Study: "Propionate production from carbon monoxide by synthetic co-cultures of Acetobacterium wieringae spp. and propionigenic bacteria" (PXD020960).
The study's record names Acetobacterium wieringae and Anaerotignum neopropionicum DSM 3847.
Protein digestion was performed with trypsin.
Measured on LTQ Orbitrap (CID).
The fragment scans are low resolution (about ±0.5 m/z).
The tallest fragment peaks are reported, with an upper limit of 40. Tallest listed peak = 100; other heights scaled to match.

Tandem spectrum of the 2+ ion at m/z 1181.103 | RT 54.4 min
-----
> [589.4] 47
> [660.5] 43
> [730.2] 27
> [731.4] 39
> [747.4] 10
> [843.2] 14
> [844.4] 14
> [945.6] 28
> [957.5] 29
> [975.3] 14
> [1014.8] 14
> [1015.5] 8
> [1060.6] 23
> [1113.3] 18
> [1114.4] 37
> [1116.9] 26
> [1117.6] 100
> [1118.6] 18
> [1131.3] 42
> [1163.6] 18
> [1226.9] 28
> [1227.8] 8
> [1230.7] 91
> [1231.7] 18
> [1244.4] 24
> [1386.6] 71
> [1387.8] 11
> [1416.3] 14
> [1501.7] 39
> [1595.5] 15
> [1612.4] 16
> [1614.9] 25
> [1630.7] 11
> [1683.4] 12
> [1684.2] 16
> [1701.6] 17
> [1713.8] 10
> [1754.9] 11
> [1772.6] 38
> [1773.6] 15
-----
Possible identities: {"QQVYEVLDGVLGDTLAAGLEDR": "near certain"}
PTMs: none; Formula: C102H165N27O37; Bond coverage: 11 of 21; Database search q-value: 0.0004; From protein: 2,3-diketo-L-gulonate-binding periplasmic protein YiaO (yiaO_1, A0A136WHI4); Taxon: Anaerotignum neopropionicum; Order not fixed by the main ion series: Q1-E5, G9-V10, T14-L15, G18-R22
Assigned peaks:
-----
> [589.4] 47 (y5)
> [660.5] 43 (y6)
> [730.2] 27 (b6-NH3)
> [731.4] 39 (y7)
> [747.4] 10 (b6)
> [843.2] 14 (unknown)
> [844.4] 14 (unknown)
> [945.6] 28 (y9)
> [957.5] 29 (b8-H2O)
> [975.3] 14 (unknown)
> [1014.8] 14 (unknown)
> [1015.5] 8 (b9-NH3)
> [1060.6] 23 (y10)
> [1113.3] 18 (unknown)
> [1114.4] 37 (unknown)
> [1116.9] 26 (unknown)
> [1117.6] 100 (y11)
> [1118.6] 18 (y11 iso1)
> [1131.3] 42 (unknown)
> [1163.6] 18 (unknown)
> [1226.9] 28 (unknown)
> [1227.8] 8 (unknown)
> [1230.7] 91 (y12)
> [1231.7] 18 (y12 iso1)
> [1244.4] 24 (unknown)
> [1386.6] 71 (y14)
> [1387.8] 11 (y14 iso1)
> [1416.3] 14 (unknown)
> [1501.7] 39 (y15)
> [1595.5] 15 (unknown)
> [1612.4] 16 (unknown)
> [1614.9] 25 (y16)
> [1630.7] 11 (b15)
> [1683.4] 12 (unknown)
> [1684.2] 16 (unknown)
> [1701.6] 17 (unknown)
> [1713.8] 10 (y17)
> [1754.9] 11 (b17-H2O)
> [1772.6] 38 (unknown)
> [1773.6] 15 (unknown)
-----